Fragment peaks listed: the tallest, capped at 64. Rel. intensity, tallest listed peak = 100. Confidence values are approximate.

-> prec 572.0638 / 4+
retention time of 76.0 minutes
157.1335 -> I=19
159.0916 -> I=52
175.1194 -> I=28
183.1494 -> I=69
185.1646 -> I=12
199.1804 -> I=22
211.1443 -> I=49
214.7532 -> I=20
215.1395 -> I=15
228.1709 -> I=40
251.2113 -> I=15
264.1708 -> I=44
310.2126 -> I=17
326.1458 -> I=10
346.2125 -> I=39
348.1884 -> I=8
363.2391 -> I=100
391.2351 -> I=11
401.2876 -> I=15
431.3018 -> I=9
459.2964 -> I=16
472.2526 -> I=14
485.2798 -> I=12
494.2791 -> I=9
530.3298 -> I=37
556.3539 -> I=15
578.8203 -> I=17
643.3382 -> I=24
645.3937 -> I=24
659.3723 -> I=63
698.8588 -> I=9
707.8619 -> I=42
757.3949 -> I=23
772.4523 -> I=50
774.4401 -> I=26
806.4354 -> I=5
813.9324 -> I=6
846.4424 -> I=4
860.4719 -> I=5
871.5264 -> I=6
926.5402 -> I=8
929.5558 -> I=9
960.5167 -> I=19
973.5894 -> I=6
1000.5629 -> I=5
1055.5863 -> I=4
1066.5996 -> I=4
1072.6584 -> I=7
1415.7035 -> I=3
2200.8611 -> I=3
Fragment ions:
- 175.12: y1 +R
- 401.29: y3 +LL
- 530.33: y4 +E
- 659.37: y5 +E
- 772.45: y6 +L
- 871.53: y7 +V
- 1000.56: y8 +E
- 926.54: b8
- 578.82: b10++ +TE
- 643.34: b11++ +E
- 707.86: b12++ +E
- 757.39: b13++ +V
- 813.93: b14++ +L
- 698.86: b12-H2O++
What it could be: {"KRKDVDLATEEEVLEELLR": "99%"}
Modified residues: none | Formula: C98H169N27O35 | Monoisotopic mass: 2284.2274 Da | Precursor mass error: -0.6 ppm | Protein's organism: Mus musculus | Order not shown by the fragments: K1-A8, T9-E10

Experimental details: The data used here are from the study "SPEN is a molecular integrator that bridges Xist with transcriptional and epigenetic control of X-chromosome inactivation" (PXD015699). The sample originates from Mus musculus. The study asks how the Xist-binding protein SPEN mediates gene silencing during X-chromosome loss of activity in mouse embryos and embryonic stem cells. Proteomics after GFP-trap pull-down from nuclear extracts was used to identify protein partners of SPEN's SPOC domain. Experimental condition: material: nuclear extract; extract: GFP-trap immunoprecipitate. The digestion used trypsin. Instrument: Q Exactive HF-X, HCD.